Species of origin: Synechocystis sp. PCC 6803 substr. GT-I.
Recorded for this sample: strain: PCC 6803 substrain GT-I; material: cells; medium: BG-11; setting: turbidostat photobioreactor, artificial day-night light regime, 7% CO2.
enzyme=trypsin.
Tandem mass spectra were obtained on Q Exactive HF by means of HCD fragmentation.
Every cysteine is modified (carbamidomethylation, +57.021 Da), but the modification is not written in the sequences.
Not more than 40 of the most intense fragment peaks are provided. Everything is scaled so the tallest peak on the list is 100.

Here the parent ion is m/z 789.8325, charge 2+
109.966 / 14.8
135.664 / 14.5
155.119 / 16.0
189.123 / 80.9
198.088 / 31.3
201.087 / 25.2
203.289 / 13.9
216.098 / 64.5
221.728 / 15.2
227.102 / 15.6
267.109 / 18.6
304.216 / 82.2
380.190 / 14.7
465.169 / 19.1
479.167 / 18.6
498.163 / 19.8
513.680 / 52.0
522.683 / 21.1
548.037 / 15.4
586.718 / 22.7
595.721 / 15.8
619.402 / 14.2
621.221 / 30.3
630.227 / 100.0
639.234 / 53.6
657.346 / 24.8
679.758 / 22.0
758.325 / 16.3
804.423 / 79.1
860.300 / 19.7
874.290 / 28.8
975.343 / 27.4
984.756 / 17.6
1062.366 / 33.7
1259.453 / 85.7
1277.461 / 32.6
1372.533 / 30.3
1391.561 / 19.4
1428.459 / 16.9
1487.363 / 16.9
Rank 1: EHESEDM(ox)TSQSLVA [very strong]
Molecular formula: C62H99N17O29S | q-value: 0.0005 | From protein: Uncharacterized protein sll0944 (sll0944, P77971) | Location: 151-164 | Neutral mass: 1577.650 Da
Labelled peaks: 630.227 b11-H2O²⁺; 1259.453 b11-H2O; 189.123 y2; 216.098 int(SQ); 639.234 b11²⁺; 1062.366 b9; 1277.461 b11; 198.088 int(SQ-H2O); 1372.533 b12-H2O; 874.290 b7; 975.343 b8; 586.718 b10-H2O²⁺; 522.683 b9-H2O²⁺; 465.169 b4-H2O; 267.109 b2; 479.167 b8-H2O²⁺; 595.721 b10²⁺